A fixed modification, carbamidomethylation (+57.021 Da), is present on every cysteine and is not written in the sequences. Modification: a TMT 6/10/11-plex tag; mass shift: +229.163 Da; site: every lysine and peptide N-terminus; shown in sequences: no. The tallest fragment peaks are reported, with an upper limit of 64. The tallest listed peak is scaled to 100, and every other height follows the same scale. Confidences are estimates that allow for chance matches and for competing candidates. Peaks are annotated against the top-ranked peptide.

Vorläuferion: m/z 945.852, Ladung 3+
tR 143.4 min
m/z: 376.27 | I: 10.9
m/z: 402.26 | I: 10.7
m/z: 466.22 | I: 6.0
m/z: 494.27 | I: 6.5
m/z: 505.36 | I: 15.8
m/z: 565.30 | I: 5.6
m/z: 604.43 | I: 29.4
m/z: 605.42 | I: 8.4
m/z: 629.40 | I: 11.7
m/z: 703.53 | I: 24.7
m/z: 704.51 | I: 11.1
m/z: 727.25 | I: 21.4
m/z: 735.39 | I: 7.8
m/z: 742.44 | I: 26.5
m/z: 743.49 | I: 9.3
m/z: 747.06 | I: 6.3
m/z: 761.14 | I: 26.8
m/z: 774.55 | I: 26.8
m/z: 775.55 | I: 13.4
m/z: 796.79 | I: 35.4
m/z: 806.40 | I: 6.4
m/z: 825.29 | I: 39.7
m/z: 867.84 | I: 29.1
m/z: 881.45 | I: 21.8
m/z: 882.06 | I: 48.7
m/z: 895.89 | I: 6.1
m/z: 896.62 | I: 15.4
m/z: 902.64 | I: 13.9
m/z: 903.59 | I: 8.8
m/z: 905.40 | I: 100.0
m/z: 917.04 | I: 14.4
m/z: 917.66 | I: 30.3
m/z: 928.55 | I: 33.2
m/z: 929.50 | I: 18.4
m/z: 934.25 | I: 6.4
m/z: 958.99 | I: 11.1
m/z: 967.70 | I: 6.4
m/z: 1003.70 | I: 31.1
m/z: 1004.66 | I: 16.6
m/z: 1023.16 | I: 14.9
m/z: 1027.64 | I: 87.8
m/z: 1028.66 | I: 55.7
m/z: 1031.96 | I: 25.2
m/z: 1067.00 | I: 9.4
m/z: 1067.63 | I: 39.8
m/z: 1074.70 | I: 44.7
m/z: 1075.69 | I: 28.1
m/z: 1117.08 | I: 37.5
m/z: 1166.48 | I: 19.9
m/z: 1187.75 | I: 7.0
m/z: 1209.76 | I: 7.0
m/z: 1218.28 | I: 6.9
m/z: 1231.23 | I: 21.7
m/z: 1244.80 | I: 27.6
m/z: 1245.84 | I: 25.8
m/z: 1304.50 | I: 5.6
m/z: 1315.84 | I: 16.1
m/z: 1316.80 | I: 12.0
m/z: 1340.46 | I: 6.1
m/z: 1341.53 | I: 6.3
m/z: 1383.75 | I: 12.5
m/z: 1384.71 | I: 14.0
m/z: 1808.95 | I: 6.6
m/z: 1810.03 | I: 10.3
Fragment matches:
- 376.27: y1
- 402.26: b2
- 505.36: y2
- 604.43: y3
- 605.42: y3 13C
- 629.40: b4
- 703.53: y4
- 704.51: y4 13C
- 727.25: y12^2+
- 742.44: b5
- 743.49: b5 13C
- 761.14: b12^2+
- 774.55: y5
- 775.55: y5 13C
- 796.79: b13^2+
- 825.29: b14^2+
- 881.45: b15^2+
- 902.64: y6
- 903.59: y6 13C
- 905.40: y16^2+
- 917.04: b16^2+
- 928.55: b6
- 929.50: b6 13C
- 967.70: b17^2+
- 1003.70: y7
- 1004.66: y7 13C
- 1027.64: b7
- 1028.66: b7 13C
- 1031.96: b18^2+
- 1067.00: b19^2+
- 1074.70: y8
- 1075.69: y8 13C
- 1117.08: b20^2+
- 1166.48: b21^2+
- 1187.75: y9
- 1244.80: y10
- 1245.84: y10 13C
- 1315.84: y11
- 1316.80: y11 13C
- 1383.75: b11
- 1808.95: y16
Potential peptides:
1. GDQVLWVPGSDHAGIATQAVVEK	0.99
PTMs: only the fixed ones
Elemental formula: C121[13C]8H205N31[15N]2O38
Backbone bonds with an ion: 17 of 22
From protein: Valine--tRNA ligase, mitochondrial (VARS2, Q5ST30)
Protein positions: 174-196
Neutral mass: 2834.534 Da

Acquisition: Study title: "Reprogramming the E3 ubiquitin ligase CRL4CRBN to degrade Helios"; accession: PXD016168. The sample was obtained from Homo sapiens. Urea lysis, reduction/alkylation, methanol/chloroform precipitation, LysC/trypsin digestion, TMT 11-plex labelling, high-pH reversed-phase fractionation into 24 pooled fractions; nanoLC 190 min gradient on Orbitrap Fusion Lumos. Sample conditions: run type: fraction series; strain: Jurkat; material: cells; health: T-cell acute lymphoblastic leukemia cell line; time: 4 hours; tmt channels: vehicle (DMSO) x3, ALV1 1 µM, ALV2 1 µM; fraction: 22. Protease for the digest: trypsin. Data were collected with CID fragmentation on Orbitrap Fusion Lumos. Expect fragment mass errors of up to 0.5 m/z.